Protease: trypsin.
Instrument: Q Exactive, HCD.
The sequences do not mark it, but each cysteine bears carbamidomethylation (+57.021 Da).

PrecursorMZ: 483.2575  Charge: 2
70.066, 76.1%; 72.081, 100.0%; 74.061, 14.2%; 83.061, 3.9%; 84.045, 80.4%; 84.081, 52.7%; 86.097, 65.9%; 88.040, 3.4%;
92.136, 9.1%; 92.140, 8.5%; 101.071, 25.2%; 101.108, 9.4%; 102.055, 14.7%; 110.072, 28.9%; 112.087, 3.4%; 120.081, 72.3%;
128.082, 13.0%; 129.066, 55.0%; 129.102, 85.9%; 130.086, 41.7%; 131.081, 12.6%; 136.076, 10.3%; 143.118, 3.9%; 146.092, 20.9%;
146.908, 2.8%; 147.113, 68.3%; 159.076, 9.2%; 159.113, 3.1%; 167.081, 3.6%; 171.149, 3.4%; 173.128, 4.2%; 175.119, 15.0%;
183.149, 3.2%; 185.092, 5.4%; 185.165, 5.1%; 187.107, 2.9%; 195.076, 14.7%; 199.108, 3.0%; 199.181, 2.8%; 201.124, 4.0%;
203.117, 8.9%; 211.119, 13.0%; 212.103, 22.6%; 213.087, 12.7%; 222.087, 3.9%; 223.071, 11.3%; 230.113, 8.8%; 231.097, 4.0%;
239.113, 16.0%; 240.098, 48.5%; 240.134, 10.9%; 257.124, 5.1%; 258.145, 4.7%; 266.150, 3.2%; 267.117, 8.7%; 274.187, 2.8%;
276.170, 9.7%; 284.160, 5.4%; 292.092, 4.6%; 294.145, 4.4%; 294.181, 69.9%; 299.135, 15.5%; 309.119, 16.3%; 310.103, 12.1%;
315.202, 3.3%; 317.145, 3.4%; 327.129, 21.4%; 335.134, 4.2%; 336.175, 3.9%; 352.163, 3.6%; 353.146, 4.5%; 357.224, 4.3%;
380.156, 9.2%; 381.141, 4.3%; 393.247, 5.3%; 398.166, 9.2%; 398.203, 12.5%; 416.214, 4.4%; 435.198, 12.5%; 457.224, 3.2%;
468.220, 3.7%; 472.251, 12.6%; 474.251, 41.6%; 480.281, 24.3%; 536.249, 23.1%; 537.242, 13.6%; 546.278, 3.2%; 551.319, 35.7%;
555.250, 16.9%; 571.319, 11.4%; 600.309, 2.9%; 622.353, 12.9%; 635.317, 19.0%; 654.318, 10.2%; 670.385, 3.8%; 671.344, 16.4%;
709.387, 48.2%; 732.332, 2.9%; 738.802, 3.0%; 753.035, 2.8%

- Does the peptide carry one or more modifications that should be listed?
  Nope.

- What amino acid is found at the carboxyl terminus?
  Lysine, written K.

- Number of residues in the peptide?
  9 residues.

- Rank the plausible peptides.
  QQSAASVFK, probability 99%

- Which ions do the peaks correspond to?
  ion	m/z
immonium V	72.081
immonium Q-NH3	84.045
immonium K-NH3	84.081
a1	101.071
immonium K	101.108
immonium F	120.081
y1-H2O	129.102
y1-NH3	130.086
y1	147.113
internal SAA-H2O	212.103
internal SAA	230.113
b2-H2O	239.113
b2-NH3	240.098
internal ASV-H2O	240.134
b2	257.124
internal ASV	258.145
y2-H2O	276.170
y2	294.181
internal SAAS	317.145
b3-NH3	327.129
y3	393.247
b4-NH3	398.166
b5-H2O	468.220
precursor-H2O++	474.251
y4	480.281
y5	551.319
b6-H2O	555.250
y6	622.353
b7-H2O	654.318
y7	709.387